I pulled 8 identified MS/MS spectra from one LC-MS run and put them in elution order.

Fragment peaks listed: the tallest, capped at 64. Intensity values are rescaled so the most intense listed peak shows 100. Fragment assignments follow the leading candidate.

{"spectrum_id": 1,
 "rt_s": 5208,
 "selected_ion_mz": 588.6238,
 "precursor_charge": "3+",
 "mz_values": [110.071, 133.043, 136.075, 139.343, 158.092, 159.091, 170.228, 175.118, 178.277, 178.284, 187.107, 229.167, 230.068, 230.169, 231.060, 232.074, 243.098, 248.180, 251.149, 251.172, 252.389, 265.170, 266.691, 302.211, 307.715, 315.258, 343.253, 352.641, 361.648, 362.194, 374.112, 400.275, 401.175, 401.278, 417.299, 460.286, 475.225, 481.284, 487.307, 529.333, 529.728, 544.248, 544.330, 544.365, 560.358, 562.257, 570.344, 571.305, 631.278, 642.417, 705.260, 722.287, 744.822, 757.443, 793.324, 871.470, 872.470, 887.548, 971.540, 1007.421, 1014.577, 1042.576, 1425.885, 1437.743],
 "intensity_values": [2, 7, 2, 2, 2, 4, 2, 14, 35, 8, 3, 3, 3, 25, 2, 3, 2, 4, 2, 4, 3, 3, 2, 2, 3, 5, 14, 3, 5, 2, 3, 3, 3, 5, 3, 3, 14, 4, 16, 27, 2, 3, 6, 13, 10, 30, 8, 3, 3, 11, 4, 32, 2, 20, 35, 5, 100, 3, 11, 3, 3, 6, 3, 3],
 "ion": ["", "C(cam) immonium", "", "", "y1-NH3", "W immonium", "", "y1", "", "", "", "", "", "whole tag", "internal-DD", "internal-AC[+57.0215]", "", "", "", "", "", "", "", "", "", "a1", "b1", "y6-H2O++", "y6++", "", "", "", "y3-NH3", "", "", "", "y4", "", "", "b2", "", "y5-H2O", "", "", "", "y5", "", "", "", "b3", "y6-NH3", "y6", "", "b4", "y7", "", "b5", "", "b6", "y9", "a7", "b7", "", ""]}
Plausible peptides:
1) [+229.1629]-IWLDDVAC[+57.0215]SGNER, near certain

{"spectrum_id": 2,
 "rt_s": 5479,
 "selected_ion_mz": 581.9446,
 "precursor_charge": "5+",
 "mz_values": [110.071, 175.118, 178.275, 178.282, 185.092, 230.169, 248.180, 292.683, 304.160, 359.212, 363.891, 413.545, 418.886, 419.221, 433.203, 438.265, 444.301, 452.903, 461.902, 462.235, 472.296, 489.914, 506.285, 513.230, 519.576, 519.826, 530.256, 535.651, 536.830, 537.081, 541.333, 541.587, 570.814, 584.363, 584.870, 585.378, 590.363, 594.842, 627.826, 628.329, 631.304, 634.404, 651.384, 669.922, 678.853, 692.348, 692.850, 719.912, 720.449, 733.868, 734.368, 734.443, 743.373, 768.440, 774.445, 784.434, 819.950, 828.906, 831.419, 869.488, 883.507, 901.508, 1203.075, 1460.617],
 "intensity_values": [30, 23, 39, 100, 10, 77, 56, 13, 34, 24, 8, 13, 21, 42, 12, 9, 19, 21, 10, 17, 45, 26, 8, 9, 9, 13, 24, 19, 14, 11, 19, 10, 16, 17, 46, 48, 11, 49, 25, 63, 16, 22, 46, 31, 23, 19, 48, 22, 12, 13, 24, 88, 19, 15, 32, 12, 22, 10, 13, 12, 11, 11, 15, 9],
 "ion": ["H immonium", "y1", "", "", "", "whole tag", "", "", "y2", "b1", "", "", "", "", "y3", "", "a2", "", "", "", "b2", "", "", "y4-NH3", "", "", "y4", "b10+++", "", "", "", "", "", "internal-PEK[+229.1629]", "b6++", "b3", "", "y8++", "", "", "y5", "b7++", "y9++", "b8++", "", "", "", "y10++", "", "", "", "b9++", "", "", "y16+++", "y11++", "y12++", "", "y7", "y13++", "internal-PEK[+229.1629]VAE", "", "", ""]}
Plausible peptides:
1) [+229.1629]-EIIPEK[+229.1629]VAEHLK[+229.1629]SITPEER, near certain

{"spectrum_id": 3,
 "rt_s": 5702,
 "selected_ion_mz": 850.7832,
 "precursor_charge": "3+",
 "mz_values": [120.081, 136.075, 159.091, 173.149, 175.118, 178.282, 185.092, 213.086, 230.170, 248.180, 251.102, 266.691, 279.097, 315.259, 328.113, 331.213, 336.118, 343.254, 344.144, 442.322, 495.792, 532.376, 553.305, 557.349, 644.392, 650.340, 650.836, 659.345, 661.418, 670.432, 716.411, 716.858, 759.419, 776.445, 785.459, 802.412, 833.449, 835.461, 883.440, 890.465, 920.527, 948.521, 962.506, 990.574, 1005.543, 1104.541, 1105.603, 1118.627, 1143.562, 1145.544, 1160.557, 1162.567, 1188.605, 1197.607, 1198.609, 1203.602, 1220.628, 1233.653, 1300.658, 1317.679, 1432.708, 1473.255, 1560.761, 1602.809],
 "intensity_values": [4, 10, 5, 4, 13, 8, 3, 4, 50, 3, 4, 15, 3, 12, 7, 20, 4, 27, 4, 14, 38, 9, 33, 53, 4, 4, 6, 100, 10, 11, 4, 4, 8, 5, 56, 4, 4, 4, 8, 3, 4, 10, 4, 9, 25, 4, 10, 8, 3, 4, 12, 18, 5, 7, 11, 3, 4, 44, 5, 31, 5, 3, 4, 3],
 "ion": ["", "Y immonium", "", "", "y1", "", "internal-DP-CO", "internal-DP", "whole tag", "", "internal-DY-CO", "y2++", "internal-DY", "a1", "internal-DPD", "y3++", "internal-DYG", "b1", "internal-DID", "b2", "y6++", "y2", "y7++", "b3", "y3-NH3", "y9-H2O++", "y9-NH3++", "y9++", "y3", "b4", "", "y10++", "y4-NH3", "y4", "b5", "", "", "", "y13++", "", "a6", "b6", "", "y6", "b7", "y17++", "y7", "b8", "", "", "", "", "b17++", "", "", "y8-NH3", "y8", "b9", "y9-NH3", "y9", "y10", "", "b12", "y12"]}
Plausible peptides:
1) [+229.1629]-IVDIDYGLDPDDTLDEK[+229.1629]R, near certain

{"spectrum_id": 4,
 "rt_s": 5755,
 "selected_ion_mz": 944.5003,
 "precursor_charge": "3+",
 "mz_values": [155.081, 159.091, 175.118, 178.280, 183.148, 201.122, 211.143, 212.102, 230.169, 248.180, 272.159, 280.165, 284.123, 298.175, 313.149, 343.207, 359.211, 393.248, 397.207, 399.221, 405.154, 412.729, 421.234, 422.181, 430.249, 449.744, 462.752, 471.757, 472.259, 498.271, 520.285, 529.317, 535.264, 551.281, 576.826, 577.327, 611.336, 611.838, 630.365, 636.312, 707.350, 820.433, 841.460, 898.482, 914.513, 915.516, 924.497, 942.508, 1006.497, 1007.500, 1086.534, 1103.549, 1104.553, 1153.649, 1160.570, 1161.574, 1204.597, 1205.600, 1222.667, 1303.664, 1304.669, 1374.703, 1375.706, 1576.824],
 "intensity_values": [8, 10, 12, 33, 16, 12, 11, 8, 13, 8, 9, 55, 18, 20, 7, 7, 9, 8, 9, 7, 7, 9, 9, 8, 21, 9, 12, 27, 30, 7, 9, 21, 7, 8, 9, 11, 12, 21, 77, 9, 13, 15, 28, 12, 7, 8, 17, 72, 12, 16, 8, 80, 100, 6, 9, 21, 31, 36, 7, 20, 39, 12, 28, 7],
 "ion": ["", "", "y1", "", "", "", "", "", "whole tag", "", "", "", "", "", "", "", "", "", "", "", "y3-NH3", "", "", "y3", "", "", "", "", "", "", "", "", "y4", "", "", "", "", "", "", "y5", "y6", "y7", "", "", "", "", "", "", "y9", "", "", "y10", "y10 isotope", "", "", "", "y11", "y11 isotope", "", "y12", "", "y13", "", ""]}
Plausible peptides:
1) [+229.1629]-GEAVMTQTPLSLAVTPGELATISC[+57.0215]R, very likely

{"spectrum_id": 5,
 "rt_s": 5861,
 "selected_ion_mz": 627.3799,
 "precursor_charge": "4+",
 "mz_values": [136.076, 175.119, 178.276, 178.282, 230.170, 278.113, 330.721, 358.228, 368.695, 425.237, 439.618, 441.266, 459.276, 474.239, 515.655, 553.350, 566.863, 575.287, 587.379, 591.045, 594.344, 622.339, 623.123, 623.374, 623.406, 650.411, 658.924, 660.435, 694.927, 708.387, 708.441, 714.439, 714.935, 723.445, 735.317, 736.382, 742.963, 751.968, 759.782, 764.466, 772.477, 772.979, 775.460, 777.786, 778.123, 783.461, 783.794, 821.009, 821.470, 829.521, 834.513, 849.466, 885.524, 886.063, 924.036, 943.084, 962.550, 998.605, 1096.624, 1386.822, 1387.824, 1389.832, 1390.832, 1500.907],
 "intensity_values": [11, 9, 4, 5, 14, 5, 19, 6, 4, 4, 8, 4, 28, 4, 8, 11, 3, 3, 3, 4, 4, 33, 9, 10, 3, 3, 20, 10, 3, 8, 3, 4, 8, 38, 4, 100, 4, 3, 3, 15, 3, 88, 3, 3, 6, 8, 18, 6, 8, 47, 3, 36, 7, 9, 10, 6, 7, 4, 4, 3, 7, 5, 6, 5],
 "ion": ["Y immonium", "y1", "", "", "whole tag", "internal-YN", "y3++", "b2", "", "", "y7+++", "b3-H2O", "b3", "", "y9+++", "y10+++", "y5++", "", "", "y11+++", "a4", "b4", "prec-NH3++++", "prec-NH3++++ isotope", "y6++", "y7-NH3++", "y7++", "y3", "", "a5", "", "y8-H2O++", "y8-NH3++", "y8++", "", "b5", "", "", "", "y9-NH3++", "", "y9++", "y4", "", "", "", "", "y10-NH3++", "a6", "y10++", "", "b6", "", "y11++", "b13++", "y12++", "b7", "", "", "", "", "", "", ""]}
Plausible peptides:
1) [+229.1629]-GATYNIIVEALK[+229.1629]DQK[+229.1629]R, near certain

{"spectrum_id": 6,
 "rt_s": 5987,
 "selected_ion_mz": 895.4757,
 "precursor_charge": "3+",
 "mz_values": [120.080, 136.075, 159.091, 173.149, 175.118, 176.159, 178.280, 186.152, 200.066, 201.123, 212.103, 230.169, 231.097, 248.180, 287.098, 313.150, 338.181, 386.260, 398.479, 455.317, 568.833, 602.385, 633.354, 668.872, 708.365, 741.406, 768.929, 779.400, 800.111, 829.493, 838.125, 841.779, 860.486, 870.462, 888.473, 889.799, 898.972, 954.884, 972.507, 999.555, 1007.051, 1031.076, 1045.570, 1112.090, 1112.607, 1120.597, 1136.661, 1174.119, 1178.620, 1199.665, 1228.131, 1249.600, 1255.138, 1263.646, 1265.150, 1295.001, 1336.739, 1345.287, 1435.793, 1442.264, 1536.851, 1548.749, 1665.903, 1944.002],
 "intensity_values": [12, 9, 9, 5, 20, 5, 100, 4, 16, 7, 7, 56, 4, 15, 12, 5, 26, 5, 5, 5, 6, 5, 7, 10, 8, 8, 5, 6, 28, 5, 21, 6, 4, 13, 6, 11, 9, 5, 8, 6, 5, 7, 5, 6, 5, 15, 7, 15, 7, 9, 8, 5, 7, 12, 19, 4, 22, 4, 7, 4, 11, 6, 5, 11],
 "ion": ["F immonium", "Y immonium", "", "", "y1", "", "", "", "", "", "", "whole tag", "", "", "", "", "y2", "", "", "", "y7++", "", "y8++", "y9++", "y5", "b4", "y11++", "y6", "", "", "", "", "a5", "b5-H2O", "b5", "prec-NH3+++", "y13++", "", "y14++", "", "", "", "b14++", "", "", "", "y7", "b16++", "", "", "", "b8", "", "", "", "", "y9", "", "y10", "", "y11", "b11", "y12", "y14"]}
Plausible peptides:
1) [+229.1629]-NNP[+15.9949]K[+42.0106]FMETVAEK[+229.1629]ALQEYR, near certain

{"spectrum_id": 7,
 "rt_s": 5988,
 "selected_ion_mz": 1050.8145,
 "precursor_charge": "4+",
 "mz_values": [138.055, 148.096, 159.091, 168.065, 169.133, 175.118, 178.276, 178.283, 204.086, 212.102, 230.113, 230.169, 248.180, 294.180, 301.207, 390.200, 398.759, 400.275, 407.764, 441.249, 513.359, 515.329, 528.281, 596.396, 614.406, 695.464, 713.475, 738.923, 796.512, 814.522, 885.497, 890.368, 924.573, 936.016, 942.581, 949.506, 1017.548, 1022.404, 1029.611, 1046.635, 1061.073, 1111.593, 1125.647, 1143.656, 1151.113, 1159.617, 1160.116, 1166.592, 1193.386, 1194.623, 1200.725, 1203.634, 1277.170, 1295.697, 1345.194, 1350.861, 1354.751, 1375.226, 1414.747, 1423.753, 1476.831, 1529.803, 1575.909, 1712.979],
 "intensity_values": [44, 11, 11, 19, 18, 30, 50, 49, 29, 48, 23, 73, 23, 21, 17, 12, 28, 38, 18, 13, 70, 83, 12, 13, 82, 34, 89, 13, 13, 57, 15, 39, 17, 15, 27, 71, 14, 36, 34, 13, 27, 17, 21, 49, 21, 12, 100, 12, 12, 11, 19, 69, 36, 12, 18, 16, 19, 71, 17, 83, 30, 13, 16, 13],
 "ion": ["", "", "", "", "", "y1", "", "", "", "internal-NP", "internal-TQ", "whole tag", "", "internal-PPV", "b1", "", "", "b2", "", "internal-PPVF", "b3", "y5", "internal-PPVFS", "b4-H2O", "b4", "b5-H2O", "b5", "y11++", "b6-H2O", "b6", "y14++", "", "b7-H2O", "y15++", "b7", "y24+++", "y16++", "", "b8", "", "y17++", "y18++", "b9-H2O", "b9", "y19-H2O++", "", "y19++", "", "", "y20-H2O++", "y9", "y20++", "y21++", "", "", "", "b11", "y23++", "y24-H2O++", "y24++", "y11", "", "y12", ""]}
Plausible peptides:
1) [+229.1629]-AVITVTQSNPNPPVFSPTSYTGHVFENK[+229.1629]VDAGIVR, near certain

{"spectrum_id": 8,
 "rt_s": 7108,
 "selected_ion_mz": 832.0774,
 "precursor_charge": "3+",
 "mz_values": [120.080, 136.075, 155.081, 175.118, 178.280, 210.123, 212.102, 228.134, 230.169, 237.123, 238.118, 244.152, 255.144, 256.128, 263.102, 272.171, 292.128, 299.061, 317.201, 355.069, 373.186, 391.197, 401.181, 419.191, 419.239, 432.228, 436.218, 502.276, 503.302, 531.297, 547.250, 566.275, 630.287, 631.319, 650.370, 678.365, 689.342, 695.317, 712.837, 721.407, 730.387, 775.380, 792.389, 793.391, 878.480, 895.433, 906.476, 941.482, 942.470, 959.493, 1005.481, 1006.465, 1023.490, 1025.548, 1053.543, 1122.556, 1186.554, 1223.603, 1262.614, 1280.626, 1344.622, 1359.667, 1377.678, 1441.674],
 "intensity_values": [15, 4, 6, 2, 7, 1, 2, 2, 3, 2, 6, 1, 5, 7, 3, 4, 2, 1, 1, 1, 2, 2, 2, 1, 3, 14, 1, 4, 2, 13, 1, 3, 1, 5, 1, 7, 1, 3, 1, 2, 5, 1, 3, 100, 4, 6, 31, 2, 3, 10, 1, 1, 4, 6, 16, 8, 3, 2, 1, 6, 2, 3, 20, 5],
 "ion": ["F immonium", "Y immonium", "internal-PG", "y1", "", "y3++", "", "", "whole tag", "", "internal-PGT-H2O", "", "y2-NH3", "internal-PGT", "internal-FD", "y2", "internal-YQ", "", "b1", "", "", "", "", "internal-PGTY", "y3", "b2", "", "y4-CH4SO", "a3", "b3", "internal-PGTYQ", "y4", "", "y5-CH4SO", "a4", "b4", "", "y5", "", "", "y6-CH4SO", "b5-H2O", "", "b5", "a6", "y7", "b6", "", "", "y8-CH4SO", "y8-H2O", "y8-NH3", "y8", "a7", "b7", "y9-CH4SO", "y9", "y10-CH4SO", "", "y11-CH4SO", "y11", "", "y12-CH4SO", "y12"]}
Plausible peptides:
1) [+229.1629]-SDVFDIFPGTYQTVEM[+15.9949]FPR, near certain

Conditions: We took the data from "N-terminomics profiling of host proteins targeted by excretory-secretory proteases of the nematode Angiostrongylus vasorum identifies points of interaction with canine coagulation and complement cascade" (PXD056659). Species listed for the study: Canis lupus familiaris and Angiostrongylus vasorum. Recorded for this sample: material: plasma (citrate); health: healthy; tmt channels: Angiostrongylus vasorum ESP-treated and PBS control, 5 dogs each; extract: post-polymer N-terminal peptides (TAILS). Proteolysis was carried out with trypsin. Recorded with HCD fragmentation (instrument: Orbitrap Fusion Lumos).